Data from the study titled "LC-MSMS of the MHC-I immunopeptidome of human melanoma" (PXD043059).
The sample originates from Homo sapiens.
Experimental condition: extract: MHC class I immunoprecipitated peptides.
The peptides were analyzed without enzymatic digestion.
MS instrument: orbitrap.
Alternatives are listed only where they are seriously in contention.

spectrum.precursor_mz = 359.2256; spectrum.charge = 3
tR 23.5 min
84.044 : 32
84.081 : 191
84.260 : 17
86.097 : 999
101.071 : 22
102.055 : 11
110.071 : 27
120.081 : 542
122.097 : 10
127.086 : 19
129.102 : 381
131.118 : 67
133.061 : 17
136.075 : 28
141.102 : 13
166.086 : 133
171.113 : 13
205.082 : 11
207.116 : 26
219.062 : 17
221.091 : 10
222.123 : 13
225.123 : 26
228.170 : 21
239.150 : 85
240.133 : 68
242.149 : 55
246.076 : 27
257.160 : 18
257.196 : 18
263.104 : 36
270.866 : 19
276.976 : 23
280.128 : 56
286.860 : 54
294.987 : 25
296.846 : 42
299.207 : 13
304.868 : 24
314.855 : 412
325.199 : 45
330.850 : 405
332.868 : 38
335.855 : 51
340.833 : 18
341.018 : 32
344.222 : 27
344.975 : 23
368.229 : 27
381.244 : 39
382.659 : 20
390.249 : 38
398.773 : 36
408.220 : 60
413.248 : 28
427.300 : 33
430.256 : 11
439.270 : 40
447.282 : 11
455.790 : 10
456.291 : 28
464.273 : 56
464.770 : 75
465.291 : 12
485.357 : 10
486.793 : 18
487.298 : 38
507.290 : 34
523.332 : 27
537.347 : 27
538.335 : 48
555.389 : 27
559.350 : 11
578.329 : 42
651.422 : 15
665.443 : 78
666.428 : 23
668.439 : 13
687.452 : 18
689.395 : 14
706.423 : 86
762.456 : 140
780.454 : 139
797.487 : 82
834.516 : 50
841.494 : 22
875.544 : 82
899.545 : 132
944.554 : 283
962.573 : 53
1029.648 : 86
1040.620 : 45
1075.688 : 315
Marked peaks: 166.09 is y1 +F, 280.13 is y2 +N, 408.22 is y3 +K, 507.29 is y4 +V, 578.33 is y5 +A, 706.42 is y6 +K, 834.52 is y7 +K, 962.57 is y8 +Q, 242.15 is b2 +IQ, 668.44 is b6, 398.77 is b7++ +K, 455.79 is b8++ +N, 263.10 is y2-NH3, 689.40 is y6-NH3, 225.12 is b2-NH3, 651.42 is b6-NH3, 447.28 is b8-NH3++, 538.34 is precursor++, 299.21 is int KAV, 413.25 is int AVKN, 427.30 is int KKAV, 456.29 is int QKKA, 84.04 is immonium Q-NH3, 84.08 is immonium K-NH3, 86.10 is immonium L/I, 101.07 is immonium Q, 120.08 is immonium F
Candidates, best first:
  IQKKAVKNF: 0.99
PTMs: none
Molecular formula: C50H86N14O12
Theoretical neutral mass: 1074.6550 Da
Backbone bonds with an ion: 8 of 8
Measured neutral mass: 1074.655 Da
Order not fixed by the main ion series: none